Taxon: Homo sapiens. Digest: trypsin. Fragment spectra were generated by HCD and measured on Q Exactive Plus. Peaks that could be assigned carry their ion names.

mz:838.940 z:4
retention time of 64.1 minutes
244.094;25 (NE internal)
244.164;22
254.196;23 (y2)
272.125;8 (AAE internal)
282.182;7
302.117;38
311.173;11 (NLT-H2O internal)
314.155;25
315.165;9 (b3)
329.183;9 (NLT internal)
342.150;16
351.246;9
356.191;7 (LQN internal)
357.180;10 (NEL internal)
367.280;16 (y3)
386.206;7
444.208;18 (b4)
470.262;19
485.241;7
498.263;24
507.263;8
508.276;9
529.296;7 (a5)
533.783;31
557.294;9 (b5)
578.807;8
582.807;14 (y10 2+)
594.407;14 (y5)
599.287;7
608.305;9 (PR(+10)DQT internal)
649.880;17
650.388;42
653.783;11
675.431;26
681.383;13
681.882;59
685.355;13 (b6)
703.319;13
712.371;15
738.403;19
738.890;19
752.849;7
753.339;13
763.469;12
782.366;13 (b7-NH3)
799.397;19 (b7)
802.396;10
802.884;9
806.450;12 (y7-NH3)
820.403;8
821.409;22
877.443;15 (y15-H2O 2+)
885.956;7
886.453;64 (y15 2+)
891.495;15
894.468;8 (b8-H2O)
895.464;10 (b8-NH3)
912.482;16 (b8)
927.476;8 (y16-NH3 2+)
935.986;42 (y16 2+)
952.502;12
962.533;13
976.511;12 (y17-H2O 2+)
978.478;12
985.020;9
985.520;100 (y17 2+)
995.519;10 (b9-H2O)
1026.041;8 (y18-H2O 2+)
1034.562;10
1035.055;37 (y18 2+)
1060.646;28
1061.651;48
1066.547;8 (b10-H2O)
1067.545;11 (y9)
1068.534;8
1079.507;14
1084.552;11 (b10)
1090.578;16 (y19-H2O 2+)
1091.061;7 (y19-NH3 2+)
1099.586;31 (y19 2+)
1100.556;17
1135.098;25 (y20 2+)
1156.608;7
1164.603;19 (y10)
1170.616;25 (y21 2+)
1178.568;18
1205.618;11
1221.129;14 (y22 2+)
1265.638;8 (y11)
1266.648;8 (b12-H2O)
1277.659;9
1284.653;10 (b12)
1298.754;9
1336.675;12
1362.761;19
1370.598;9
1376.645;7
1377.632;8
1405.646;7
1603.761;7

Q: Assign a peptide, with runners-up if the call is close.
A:
* TVNELQNLTAAEVVVPR(+10)DQTPDENDQVIVK(+8)	0.99

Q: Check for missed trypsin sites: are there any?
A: There are none.

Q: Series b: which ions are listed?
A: b3, b4, b5, b6, b7, b8, b10 and b12.

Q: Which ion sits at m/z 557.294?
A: Ion: b5. m/z: 557.294. Corresponds to the first 5 residues (TVNEL), charge 1+.

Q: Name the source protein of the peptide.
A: Insulin-like growth factor 2 mRNA-binding protein 1 (IGF2BP1, Q9NZI8), residues 509 to 538.